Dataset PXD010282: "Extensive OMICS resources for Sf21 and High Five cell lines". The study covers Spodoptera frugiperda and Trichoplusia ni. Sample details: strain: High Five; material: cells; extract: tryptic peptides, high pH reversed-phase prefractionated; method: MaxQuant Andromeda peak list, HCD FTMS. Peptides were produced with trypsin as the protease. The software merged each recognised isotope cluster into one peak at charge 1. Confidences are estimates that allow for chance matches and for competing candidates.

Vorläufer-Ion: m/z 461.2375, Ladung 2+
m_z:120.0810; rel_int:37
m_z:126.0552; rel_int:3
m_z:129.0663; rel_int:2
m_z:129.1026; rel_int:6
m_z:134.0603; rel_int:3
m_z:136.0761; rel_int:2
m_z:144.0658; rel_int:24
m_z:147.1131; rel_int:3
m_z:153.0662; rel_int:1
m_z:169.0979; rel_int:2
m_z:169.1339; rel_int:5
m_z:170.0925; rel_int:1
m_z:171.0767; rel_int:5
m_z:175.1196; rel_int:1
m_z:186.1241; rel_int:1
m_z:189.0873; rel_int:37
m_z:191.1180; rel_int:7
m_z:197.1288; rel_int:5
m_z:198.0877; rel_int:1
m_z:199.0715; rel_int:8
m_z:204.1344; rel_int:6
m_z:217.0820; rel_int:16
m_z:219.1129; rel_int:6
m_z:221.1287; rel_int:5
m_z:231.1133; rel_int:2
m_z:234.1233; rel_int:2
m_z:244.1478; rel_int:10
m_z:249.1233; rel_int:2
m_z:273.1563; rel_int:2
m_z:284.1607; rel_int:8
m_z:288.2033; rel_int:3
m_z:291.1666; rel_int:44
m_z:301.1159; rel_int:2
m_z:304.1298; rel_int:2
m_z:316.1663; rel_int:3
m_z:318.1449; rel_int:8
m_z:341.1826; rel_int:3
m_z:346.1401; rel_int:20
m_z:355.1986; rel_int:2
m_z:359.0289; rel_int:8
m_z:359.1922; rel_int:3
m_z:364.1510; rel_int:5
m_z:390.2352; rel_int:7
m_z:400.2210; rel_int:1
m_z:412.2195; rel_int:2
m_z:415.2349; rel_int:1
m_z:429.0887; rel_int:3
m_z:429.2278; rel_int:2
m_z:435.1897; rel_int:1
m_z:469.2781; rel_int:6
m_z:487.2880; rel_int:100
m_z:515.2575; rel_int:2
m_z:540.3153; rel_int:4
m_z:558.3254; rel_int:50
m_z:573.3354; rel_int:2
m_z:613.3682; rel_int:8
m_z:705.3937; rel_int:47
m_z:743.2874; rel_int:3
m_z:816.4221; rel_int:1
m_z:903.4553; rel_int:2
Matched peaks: 147.1131 is y1, 204.1344 is y2, 291.1666 is y3, 390.2352 is y4, 487.2880 is y5, 244.1478 is y5^2, 558.3254 is y6, 705.3937 is y7, 217.0820 is b2, 364.1510 is b3, 435.1897 is b4, 129.1026 is y1-18, 186.1241 is y2-18, 273.1563 is y3-18, 469.2781 is y5-18, 540.3153 is y6-18, 199.0715 is b2-18, 346.1401 is b3-18, 189.0873 is a2, 169.0979 is int(AP), 169.1339 is int(PV-28), 191.1180 is int(FA-28), 197.1288 is int(PV), 219.1129 is int(FA), 221.1287 is int(TF-28), 231.1133 is int(TF-18), 249.1233 is int(TF), 284.1607 is int(PVS), 316.1663 is int(FAP), 341.1826 is int(PVSG), 355.1986 is int(APVS), 415.2349 is int(FAPV), 120.0810 is immonium F
Sequence: DTFAPVSGK
Estimated probability: 99%
Theoretical neutral mass: 920.4603 Da
Precursor mass error: +0.1 ppm
Matched intensity: 83%
Protein match: Protein 4.1 homolog isoform X1 (LOC113494423, A0A7E5VJS5)
Residues: 1660-1668
Taxon: Trichoplusia ni
Neutral mass: 920.460 Da
Residues whose order the peaks leave open: D1-T2